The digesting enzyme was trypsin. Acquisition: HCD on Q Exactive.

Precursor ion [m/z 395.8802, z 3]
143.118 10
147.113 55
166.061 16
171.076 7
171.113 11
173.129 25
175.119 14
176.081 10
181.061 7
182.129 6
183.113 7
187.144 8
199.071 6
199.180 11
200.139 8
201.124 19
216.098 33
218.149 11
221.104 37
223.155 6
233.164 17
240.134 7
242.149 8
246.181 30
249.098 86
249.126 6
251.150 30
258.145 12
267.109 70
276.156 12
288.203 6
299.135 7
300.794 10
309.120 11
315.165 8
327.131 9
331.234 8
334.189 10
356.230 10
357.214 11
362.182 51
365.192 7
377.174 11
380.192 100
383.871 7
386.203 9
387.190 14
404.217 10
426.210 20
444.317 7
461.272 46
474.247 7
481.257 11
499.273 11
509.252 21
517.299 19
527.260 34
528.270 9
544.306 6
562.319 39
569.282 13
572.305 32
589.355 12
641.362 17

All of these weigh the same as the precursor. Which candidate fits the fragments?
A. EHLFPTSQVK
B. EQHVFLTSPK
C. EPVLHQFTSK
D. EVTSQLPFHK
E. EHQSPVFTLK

EHLFPTSQVK, choice A.

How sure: firm
Ion assignments: 147.113 y1, 216.098 SQ internal, 246.181 y2, 249.098 b2-H2O, 267.109 b2, 315.165 SQV internal, 356.230 y3-H2O, 357.214 y3-NH3, 362.182 b3-H2O, 380.192 b3, 461.272 y4, 509.252 b4-H2O, 527.260 b4, 544.306 y5-H2O, 562.319 y5, 641.362 y6-H2O
Probable second peptide in the scan: IHNFGVIQEK/3 at m/z 395.55, with 251.150 b2, 276.156 y2, 365.192 b3, 404.217 y3, 517.299 y4, 569.282 b5